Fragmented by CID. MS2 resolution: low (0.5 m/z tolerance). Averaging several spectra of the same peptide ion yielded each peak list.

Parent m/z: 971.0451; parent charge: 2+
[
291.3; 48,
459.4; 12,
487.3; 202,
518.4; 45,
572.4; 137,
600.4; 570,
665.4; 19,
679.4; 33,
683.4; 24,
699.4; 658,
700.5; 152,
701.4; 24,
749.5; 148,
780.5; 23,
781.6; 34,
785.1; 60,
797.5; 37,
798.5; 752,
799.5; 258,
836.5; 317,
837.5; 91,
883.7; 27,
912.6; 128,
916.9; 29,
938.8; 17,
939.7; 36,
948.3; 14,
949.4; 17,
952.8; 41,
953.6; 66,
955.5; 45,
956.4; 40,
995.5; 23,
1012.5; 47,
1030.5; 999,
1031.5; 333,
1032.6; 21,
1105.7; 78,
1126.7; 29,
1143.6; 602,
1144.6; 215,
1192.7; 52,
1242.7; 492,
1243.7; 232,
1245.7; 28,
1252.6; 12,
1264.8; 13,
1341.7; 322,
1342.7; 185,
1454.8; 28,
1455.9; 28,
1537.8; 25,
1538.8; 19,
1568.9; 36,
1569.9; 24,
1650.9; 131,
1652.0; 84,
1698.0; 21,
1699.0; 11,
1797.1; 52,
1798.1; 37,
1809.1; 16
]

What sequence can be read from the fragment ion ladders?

The precursor appears at m/z 971.0451 with charge 2+; its neutral mass is 1940.076 Da.

Stepping through the y ions from the C-terminus, beginning from water plus a proton (19.018):
y1 291.3: +272.3 = K(+144.10)
y? 518.4: +227.1 = a gap that may be A + R, or L/I + N, or Q + V (this step gives no order)
y? 749.5: +231.1 = a gap that may be C + Q (this step gives no order)
y? 836.5: +87.0 = S
y? 1030.5: +194.0 = a gap that may be G + H, or P + P (this step gives no order)
y? 1143.6: +113.1 = L/I
y? 1242.7: +99.1 = V
y? 1341.7: +99.0 = V
y? 1454.8: +113.1 = L/I
y? 1568.9: +114.1 = N
y? 1698.0: +129.1 = E
Subtracting the last y ion from MH+: 243.1 = V with the terminal +144.10

With a proton (1.007) as the starting point, the b ladder from the N-terminus reads:
b? 487.3: +486.3 = a gap that may be R + W, after taking off the terminal +144.10 (this step gives no order)
b? 600.4: +113.1 = L/I
b? 699.4: +99.0 = V
b? 798.5: +99.1 = V
b? 1105.7: +307.2 = a gap of unknown composition
b? 1192.7: +87.0 = S
b? 1537.8: +345.1 = a gap of unknown composition
b? 1650.9: +113.1 = L/I
Gap between the last b ion and the whole peptide (MH+, less water): 272.2 = K(+144.10)

Given the precursor mass, the b ion at 1537.8 and the y ion at 518.4 break bonds that are 114.1 apart: possibly N, or G + G

So far the sequence reads [iTRAQ4plex]-VENLVVL[194.0 Da]S[231.1 Da][114.1 Da]LK[iTRAQ4plex], with masses in place of the unread parts. L is written for L/I.

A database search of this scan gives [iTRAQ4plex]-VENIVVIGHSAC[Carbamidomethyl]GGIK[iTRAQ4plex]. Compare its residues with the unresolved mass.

- GH: calculated 194.080, observed 194.0
- AC[Carbamidomethyl]: calculated 231.068, observed 231.1
- GG: calculated 114.043, observed 114.1
Total: 1940.076 Da calculated, 1940.076 Da from the precursor.

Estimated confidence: confident
Peaks accounted for: [(1030.5, "y9"), (798.5, "b6"), (699.4, "b5"), (1143.6, "y10"), (600.4, "b4"), (1242.7, "y11"), (1031.5, "y9 isotope"), (1341.7, "y12"), (836.5, "y7"), (799.5, "b6 isotope"), (1243.7, "y11 isotope"), (1144.6, "y10 isotope"), (487.3, "b3"), (1342.7, "y12 isotope"), (700.5, "b5 isotope"), (749.5, "y6"), (572.4, "a4 or y10^2"), (1650.9, "b15"), (837.5, "y7 isotope"), (1652.0, "b15 isotope"), (1105.7, "b9"), (785.1, "y14^2"), (1192.7, "b10"), (291.3, "y1"), (1012.5, "y9-H2O"), (518.4, "y4"), (955.5, "y8-H2O"), (1568.9, "y14"), (781.6, "b6-NH3"), (1126.7, "y10-NH3"), (1455.9, "y13 isotope"), (1454.8, "y13"), (1245.7, "b11-H2O"), (883.7, "a7"), (1537.8, "b14"), (1569.9, "y14 isotope"), (780.5, "b6-H2O"), (1698.0, "y15"), (1538.8, "b14 isotope"), (1699.0, "y15 isotope")]